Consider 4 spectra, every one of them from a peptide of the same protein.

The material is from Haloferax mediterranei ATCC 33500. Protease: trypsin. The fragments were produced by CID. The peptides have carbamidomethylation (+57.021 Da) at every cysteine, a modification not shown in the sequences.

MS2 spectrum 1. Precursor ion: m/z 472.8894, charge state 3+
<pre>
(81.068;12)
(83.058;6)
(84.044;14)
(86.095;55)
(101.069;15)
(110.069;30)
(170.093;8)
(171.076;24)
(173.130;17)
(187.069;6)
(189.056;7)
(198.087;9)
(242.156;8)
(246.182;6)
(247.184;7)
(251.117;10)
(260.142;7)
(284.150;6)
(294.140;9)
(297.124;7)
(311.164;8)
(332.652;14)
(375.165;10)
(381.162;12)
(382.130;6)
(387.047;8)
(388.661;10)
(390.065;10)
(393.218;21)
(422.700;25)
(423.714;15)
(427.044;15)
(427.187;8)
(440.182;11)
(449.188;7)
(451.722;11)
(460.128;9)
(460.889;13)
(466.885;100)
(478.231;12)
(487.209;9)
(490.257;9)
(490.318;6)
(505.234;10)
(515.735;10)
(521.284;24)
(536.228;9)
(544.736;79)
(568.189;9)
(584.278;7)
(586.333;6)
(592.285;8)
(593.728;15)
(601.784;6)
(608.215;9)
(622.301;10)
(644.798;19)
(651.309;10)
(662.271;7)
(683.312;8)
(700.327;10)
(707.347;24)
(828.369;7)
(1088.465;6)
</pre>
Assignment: QSIDEHGEGAAFR
Chance of being right: 99%
Ions assigned:
<pre>
(81.068;12) [?]
(83.058;6) [?]
(84.044;14) [Imm-E-H2O]
(86.095;55) [Imm-L/I]
(101.069;15) [a1]
(110.069;30) [Imm-H]
(170.093;8) [?]
(171.076;24) [?]
(173.130;17) [?]
(187.069;6) [internal GE]
(189.056;7) [?]
(198.087;9) [b2-H2O]
(242.156;8) [?]
(246.182;6) [?]
(247.184;7) [?]
(251.117;10) [?]
(260.142;7) [?]
(284.150;6) [?]
(294.140;9) [?]
(297.124;7) [?]
(311.164;8) [b3-H2O]
(332.652;14) [?]
(375.165;10) [b7-H2O 2+]
(381.162;12) [?]
(382.130;6) [internal DEH]
(387.047;8) [?]
(388.661;10) [?]
(390.065;10) [?]
(393.218;21) [y3]
(422.700;25) [y8 2+]
(423.714;15) [?]
(427.044;15) [?]
(427.187;8) [b4-NH3]
(440.182;11) [b8-NH3 2+]
(449.188;7) [?]
(451.722;11) [?]
(460.128;9) [?]
(460.889;13) [?]
(466.885;100) [precursor-H2O 3+]
(478.231;12) [y9-H2O 2+]
(487.209;9) [?]
(490.257;9) [?]
(490.318;6) [?]
(505.234;10) [?]
(515.735;10) [?]
(521.284;24) [y5]
(536.228;9) [y10-NH3 2+]
(544.736;79) [y10 2+]
(568.189;9) [?]
(584.278;7) [?]
(586.333;6) [?]
(592.285;8) [y11-H2O 2+]
(593.728;15) [?]
(601.784;6) [?]
(608.215;9) [?]
(622.301;10) [?]
(644.798;19) [y12 2+]
(651.309;10) [?]
(662.271;7) [?]
(683.312;8) [?]
(700.327;10) [?]
(707.347;24) [y7]
(828.369;7) [?]
(1088.465;6) [y10]
</pre>

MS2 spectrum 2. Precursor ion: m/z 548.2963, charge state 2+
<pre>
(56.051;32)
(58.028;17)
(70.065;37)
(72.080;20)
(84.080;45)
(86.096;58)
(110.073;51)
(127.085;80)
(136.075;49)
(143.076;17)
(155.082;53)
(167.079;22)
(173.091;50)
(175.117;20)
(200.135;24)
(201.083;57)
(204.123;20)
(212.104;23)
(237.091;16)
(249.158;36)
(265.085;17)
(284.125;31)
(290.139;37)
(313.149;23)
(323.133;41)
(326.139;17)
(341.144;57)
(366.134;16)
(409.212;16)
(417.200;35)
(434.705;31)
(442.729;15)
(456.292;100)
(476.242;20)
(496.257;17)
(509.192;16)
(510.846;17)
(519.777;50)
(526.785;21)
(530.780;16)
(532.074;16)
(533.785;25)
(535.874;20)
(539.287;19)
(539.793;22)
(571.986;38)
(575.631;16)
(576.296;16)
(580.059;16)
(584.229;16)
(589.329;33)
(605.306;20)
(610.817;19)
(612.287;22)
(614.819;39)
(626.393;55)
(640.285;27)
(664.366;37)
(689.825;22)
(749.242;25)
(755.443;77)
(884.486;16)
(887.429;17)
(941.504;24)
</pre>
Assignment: GPGEEGIPALR
Chance of being right: 99%
Ions assigned:
<pre>
(56.051;32) [?]
(58.028;17) [?]
(70.065;37) [Imm-P]
(72.080;20) [?]
(84.080;45) [?]
(86.096;58) [Imm-L/I]
(110.073;51) [?]
(127.085;80) [a2]
(136.075;49) [?]
(143.076;17) [?]
(155.082;53) [b2]
(167.079;22) [?]
(173.091;50) [?]
(175.117;20) [y1]
(200.135;24) [?]
(201.083;57) [?]
(204.123;20) [?]
(212.104;23) [b3]
(237.091;16) [?]
(249.158;36) [?]
(265.085;17) [?]
(284.125;31) [internal PGE]
(290.139;37) [?]
(313.149;23) [a4]
(323.133;41) [b4-H2O]
(326.139;17) [?]
(341.144;57) [b4]
(366.134;16) [?]
(409.212;16) [?]
(417.200;35) [?]
(434.705;31) [?]
(442.729;15) [?]
(456.292;100) [y4]
(476.242;20) [?]
(496.257;17) [?]
(509.192;16) [b6-H2O]
(510.846;17) [?]
(519.777;50) [y10 2+]
(526.785;21) [?]
(530.780;16) [?]
(532.074;16) [?]
(533.785;25) [?]
(535.874;20) [?]
(539.287;19) [precursor-H2O 2+]
(539.793;22) [precursor-H2O 2+ 13C]
(571.986;38) [?]
(575.631;16) [?]
(576.296;16) [?]
(580.059;16) [?]
(584.229;16) [?]
(589.329;33) [?]
(605.306;20) [?]
(610.817;19) [?]
(612.287;22) [?]
(614.819;39) [?]
(626.393;55) [y6]
(640.285;27) [b7]
(664.366;37) [?]
(689.825;22) [?]
(749.242;25) [?]
(755.443;77) [y7]
(884.486;16) [y8]
(887.429;17) [?]
(941.504;24) [y9]
</pre>

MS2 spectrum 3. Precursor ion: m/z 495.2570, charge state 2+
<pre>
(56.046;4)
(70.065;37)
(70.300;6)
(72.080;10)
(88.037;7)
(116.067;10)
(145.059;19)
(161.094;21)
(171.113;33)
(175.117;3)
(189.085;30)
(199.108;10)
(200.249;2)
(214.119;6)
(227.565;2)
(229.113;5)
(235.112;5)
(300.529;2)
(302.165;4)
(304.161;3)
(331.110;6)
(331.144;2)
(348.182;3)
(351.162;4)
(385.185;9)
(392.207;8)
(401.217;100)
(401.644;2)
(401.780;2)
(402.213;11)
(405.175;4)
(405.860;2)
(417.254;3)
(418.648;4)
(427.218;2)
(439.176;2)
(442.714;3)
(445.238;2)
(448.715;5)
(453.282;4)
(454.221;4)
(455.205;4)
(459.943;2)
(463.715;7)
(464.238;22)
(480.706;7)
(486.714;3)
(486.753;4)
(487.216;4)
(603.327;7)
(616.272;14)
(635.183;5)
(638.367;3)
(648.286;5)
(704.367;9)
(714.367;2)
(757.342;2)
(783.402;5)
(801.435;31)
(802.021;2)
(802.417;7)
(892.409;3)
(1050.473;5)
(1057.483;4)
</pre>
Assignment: TSPTWLER
Chance of being right: 98%
Ions assigned:
<pre>
(56.046;4) [?]
(70.065;37) [Imm-P]
(70.300;6) [?]
(72.080;10) [?]
(88.037;7) [?]
(116.067;10) [?]
(145.059;19) [?]
(161.094;21) [a2]
(171.113;33) [internal PT-CO]
(175.117;3) [y1]
(189.085;30) [b2]
(199.108;10) [internal PT]
(200.249;2) [?]
(214.119;6) [?]
(227.565;2) [?]
(229.113;5) [?]
(235.112;5) [?]
(300.529;2) [?]
(302.165;4) [y4 2+]
(304.161;3) [y2]
(331.110;6) [?]
(331.144;2) [?]
(348.182;3) [?]
(351.162;4) [?]
(385.185;9) [internal PTW]
(392.207;8) [y6-H2O 2+]
(401.217;100) [y6 2+]
(401.644;2) [?]
(401.780;2) [?]
(402.213;11) [?]
(405.175;4) [?]
(405.860;2) [?]
(417.254;3) [?]
(418.648;4) [?]
(427.218;2) [?]
(439.176;2) [?]
(442.714;3) [?]
(445.238;2) [?]
(448.715;5) [?]
(453.282;4) [?]
(454.221;4) [?]
(455.205;4) [?]
(459.943;2) [?]
(463.715;7) [?]
(464.238;22) [?]
(480.706;7) [?]
(486.714;3) [?]
(486.753;4) [?]
(487.216;4) [?]
(603.327;7) [y4]
(616.272;14) [?]
(635.183;5) [?]
(638.367;3) [?]
(648.286;5) [?]
(704.367;9) [y5]
(714.367;2) [?]
(757.342;2) [?]
(783.402;5) [y6-H2O]
(801.435;31) [y6]
(802.021;2) [?]
(802.417;7) [?]
(892.409;3) [?]
(1050.473;5) [?]
(1057.483;4) [?]
</pre>

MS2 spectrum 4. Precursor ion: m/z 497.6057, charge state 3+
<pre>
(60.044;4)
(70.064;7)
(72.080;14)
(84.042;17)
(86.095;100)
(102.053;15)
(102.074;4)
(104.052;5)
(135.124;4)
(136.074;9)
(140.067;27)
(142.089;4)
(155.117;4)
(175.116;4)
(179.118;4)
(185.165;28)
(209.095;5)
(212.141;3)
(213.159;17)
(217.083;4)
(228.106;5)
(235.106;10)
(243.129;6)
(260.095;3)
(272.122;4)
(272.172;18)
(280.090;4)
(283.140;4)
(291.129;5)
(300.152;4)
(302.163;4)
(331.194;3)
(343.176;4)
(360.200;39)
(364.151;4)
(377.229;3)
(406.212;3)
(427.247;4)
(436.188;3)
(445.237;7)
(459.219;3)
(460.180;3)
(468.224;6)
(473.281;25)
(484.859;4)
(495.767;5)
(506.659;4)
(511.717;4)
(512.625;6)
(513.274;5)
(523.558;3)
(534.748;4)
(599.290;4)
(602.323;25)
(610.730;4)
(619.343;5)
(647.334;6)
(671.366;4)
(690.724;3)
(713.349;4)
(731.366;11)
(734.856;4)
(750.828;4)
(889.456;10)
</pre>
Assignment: VLYAEALEELGQR
Chance of being right: 90%
Ions assigned:
<pre>
(60.044;4) [?]
(70.064;7) [?]
(72.080;14) [Imm-V]
(84.042;17) [?]
(86.095;100) [Imm-L/I]
(102.053;15) [Imm-E]
(102.074;4) [?]
(104.052;5) [?]
(135.124;4) [?]
(136.074;9) [Imm-Y]
(140.067;27) [?]
(142.089;4) [?]
(155.117;4) [?]
(175.116;4) [y1]
(179.118;4) [?]
(185.165;28) [a2]
(209.095;5) [?]
(212.141;3) [?]
(213.159;17) [b2]
(217.083;4) [?]
(228.106;5) [?]
(235.106;10) [internal YA]
(243.129;6) [?]
(260.095;3) [?]
(272.122;4) [internal AEA]
(272.172;18) [?]
(280.090;4) [?]
(283.140;4) [?]
(291.129;5) [?]
(300.152;4) [internal ELG]
(302.163;4) [?]
(331.194;3) [?]
(343.176;4) [y3-NH3]
(360.200;39) [y3]
(364.151;4) [internal YAE]
(377.229;3) [?]
(406.212;3) [?]
(427.247;4) [?]
(436.188;3) [?]
(445.237;7) [?]
(459.219;3) [?]
(460.180;3) [?]
(468.224;6) [?]
(473.281;25) [y4]
(484.859;4) [?]
(495.767;5) [?]
(506.659;4) [?]
(511.717;4) [?]
(512.625;6) [?]
(513.274;5) [?]
(523.558;3) [?]
(534.748;4) [?]
(599.290;4) [?]
(602.323;25) [y5]
(610.730;4) [?]
(619.343;5) [a6]
(647.334;6) [b6]
(671.366;4) [?]
(690.724;3) [?]
(713.349;4) [y6-H2O]
(731.366;11) [y6]
(734.856;4) [?]
(750.828;4) [?]
(889.456;10) [b8]
</pre>

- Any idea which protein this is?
  DUF4872 domain-containing protein (HFX_6060, I3RAC7).

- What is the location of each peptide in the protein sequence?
  TSPTWLER (60-67), GPGEEGIPALR (209-219), QSIDEHGEGAAFR (243-255), VLYAEALEELGQR (256-268).

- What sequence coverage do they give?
  45 of its 339 residues (13%).